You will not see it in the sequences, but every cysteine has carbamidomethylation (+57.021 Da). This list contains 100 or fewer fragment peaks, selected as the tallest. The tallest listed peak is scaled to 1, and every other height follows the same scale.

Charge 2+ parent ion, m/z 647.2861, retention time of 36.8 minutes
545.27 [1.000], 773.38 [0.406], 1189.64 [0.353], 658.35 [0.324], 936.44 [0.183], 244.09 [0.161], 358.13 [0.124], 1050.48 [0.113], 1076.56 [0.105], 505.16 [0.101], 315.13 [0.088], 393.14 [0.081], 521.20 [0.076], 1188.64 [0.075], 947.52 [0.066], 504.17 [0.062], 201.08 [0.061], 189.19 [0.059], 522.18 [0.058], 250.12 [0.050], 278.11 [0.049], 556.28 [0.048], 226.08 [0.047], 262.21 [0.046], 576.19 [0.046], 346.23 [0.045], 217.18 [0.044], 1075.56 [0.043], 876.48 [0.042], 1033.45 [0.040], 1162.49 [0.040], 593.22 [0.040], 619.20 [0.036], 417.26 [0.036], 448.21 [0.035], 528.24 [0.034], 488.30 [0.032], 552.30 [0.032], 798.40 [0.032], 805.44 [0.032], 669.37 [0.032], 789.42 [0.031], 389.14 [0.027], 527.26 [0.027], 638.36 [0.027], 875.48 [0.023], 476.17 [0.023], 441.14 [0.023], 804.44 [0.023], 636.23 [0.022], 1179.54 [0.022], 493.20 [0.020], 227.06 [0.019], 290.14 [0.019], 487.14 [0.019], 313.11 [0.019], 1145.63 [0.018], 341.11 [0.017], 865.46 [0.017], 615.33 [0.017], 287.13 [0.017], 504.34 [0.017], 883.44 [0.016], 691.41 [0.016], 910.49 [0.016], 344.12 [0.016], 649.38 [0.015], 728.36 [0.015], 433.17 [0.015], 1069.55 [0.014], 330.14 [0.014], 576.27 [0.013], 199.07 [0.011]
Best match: [Carbamyl]-AENYDIPSADR
Probability: 99%
Other contenders: nothing close
Modified residues: carbamylation on the N-terminus
Elemental formula: C53H80N16O22
Precursor mass error: -4.4 ppm
Intensity explained: 61%
Bonds covered: 6 of 10
From protein: Ubiquitin-like modifier-activating enzyme 1 (UBA1, P22314)
Position in protein: 870-880
Species: Homo sapiens
Residues whose order the peaks leave open: A1-E2, S8-R11
Interpreted peaks:
m/z 448.21: y4
m/z 545.27: y5
m/z 658.35: y6
m/z 773.38: y7
m/z 936.44: y8
m/z 1050.48: y9
m/z 244.09: b2
m/z 358.13: b3
m/z 521.20: b4
m/z 636.23: b5
m/z 527.26: y5-H2O
m/z 528.24: y5-NH3
m/z 1033.45: y9-NH3
m/z 1162.49: y10-NH3
m/z 226.08: b2-H2O
m/z 341.11: b3-NH3
m/z 504.17: b4-NH3
m/z 619.20: b5-NH3
m/z 330.14: a3
m/z 493.20: a4
m/z 250.12: internal NY-CO
m/z 278.11: internal NY
m/z 393.14: internal NYD
m/z 522.18: internal ENYD

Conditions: The sample derives from Homo sapiens. Recorded for this sample: strain: BT-474; material: cultured breast cancer cells; extract: full proteome, hydrophilic strong anion exchange fractionation; fraction: 16. The proteins were cleaved with trypsin. The fragments were produced by HCD.